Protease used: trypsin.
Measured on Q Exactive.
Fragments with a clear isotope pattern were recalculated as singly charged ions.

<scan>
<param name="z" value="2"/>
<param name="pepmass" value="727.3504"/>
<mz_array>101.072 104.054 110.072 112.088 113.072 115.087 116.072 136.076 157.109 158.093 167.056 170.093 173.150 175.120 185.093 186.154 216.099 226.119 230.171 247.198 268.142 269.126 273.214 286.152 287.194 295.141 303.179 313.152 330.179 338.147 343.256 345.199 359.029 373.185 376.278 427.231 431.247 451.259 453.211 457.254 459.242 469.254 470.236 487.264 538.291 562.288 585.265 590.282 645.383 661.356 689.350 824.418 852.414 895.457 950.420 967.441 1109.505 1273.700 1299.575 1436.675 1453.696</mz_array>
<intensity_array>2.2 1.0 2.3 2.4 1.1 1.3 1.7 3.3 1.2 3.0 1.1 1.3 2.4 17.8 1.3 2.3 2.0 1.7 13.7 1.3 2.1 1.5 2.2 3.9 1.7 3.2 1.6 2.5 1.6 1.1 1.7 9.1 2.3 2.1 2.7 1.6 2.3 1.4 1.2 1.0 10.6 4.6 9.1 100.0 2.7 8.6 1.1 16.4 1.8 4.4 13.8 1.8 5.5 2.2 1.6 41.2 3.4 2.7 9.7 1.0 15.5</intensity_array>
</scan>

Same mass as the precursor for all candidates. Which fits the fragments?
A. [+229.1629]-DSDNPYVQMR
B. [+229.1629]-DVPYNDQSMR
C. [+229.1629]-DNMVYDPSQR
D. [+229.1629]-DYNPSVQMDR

Result: C, [+229.1629]-DNMVYDPSQR. The number of matched b and y ions is 3 for A, 3 for B, 10 for C and 3 for D.

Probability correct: 99%
Ion assignments: 101.072 -> Imm-Q; 104.054 -> Imm-M; 112.088 -> Imm-R-NH3; 136.076 -> Imm-Y; 157.109 -> y1-H2O; 158.093 -> y1-NH3; 175.120 -> y1; 185.093 -> int(PS); 216.099 -> int(SQ); 230.171 -> intact tag; 286.152 -> y2-NH3; 295.141 -> int(PSQ-H2O); 303.179 -> y2; 313.152 -> int(PSQ); 345.199 -> b1; 373.185 -> y3-NH3; 431.247 -> a2; 459.242 -> b2; 469.254 -> y4-H2O; 470.236 -> y4-NH3; 487.264 -> y4; 562.288 -> a3; 585.265 -> y5-NH3; 590.282 -> b3; 661.356 -> a4; 689.350 -> b4; 824.418 -> a5; 852.414 -> b5; 950.420 -> b6-NH3; 967.441 -> b6; 1109.505 -> y9; 1453.696 -> precursor